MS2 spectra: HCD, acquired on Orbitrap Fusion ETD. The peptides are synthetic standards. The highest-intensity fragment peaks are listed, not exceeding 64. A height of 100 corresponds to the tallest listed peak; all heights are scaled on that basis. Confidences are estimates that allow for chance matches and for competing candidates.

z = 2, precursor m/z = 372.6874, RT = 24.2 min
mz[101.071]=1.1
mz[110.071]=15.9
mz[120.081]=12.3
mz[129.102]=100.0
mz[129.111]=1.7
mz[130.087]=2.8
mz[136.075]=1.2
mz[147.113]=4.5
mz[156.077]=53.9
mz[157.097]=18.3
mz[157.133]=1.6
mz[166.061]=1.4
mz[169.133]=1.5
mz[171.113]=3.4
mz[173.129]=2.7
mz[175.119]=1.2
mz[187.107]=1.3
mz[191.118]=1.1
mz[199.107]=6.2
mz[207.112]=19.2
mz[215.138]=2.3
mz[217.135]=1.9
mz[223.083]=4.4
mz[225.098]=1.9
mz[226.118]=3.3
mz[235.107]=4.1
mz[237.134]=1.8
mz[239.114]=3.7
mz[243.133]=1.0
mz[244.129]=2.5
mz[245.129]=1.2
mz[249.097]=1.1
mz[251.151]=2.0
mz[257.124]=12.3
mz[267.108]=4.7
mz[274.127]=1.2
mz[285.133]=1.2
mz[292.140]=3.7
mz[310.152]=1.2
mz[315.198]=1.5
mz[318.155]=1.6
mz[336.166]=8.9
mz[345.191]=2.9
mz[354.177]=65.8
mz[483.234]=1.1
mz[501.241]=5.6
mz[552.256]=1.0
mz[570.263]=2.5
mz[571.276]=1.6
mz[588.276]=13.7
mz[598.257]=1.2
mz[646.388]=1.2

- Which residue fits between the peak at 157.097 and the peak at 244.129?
  The spacing comes out at 87.032. That corresponds to serine (S), residue mass 87.032.

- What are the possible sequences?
  GVSFPTH (0.99)

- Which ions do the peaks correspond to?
  110.071: imm H, 120.081: imm F, 129.102: a2+, 156.077: y1+, 157.097: b2+, 171.113: internal PT-CO, 187.107: internal VS, 199.107: internal PT, 207.112: internal SF-CO, 217.135: internal FP-CO, 226.118: b3-H2O+, 235.107: internal SF, 239.114: y2-H2O+, 244.129: b3+, 245.129: internal FP, 257.124: y2+, 336.166: y3-H2O+, 354.177: y3+, 483.234: y4-H2O+, 501.241: y4+, 570.263: y5-H2O+, 588.276: y5+

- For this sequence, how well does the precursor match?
  Compared with the calculated m/z (372.6874), the error amounts to 0.0 ppm.

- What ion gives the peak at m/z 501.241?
  The peak at m/z 501.241 is the ion y4+, which here means the last 4 residues (FPTH), charge 1+.

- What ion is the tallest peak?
  m/z 129.102 corresponds to a2+, i.e. the first 2 residues (GV), charge 1+, minus CO.